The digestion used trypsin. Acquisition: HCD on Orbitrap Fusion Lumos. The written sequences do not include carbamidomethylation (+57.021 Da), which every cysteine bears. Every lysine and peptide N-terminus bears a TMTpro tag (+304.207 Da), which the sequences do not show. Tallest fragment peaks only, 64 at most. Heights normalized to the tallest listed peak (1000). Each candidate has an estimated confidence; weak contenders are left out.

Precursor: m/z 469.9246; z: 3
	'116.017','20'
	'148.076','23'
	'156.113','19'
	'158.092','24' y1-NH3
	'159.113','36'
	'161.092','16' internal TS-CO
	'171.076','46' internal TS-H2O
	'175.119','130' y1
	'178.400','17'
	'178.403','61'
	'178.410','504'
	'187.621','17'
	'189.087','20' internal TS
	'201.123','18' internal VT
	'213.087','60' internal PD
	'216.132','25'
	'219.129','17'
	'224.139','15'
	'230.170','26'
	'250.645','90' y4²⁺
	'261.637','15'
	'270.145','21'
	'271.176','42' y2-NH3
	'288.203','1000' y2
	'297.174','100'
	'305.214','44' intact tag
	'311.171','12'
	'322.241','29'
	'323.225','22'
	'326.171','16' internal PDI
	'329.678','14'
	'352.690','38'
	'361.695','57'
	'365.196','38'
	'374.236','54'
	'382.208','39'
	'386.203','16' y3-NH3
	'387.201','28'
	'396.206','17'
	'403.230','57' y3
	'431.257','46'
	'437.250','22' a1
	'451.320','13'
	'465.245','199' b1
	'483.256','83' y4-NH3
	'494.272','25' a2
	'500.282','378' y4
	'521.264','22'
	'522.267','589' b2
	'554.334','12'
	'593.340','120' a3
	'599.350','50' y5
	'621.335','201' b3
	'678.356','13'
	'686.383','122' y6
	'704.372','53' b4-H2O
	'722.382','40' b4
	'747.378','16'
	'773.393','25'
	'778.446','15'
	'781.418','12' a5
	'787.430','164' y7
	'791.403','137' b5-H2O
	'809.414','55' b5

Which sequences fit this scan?
#1 CGVTSVPDIR | 0.99

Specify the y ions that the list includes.
y1, y2, y3, y4, y5, y6 and y7.

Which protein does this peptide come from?
Integrin-linked kinase-associated serine/threonine phosphatase 2C (ILKAP, Q9H0C8), residues 301 to 310.

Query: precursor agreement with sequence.
Using the theoretical m/z of 469.9244, one obtains an error of +0.5 ppm.